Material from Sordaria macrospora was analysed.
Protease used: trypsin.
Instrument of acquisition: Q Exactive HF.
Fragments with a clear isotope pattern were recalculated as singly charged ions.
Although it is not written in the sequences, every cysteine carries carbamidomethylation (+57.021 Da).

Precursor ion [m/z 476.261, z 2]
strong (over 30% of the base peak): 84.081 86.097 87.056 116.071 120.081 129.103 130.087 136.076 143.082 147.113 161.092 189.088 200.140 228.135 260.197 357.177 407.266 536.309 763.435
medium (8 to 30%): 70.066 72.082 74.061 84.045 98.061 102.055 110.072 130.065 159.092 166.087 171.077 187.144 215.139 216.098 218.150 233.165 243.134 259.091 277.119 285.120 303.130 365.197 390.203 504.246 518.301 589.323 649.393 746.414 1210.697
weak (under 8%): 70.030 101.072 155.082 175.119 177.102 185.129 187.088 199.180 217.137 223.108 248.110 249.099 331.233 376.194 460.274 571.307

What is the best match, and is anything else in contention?
- STNIEFLK	99%

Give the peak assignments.
74.061 -> imm(T), 84.045 -> imm(E-H2O), 84.081 -> imm(K-NH3), 86.097 -> imm(L/I), 87.056 -> imm(N), 102.055 -> imm(E), 120.081 -> imm(F), 129.103 -> y(1)-H2O, 130.087 -> y(1)-NH3, 147.113 -> y(1), 161.092 -> a(2), 171.077 -> b(2)-H2O, 189.088 -> b(2), 200.140 -> internal NI-CO, 215.139 -> internal IE-CO, 216.098 -> internal TN, 228.135 -> internal NI, 243.134 -> internal IE, 260.197 -> y(2), 277.119 -> internal EF, 285.120 -> b(3)-H2O, 303.130 -> b(3), 357.177 -> internal NIE, 390.203 -> internal IEF, 407.266 -> y(3), 504.246 -> internal NIEF, 518.301 -> y(4)-H2O, 536.309 -> y(4), 649.393 -> y(5), 746.414 -> y(6)-NH3, 763.435 -> y(6)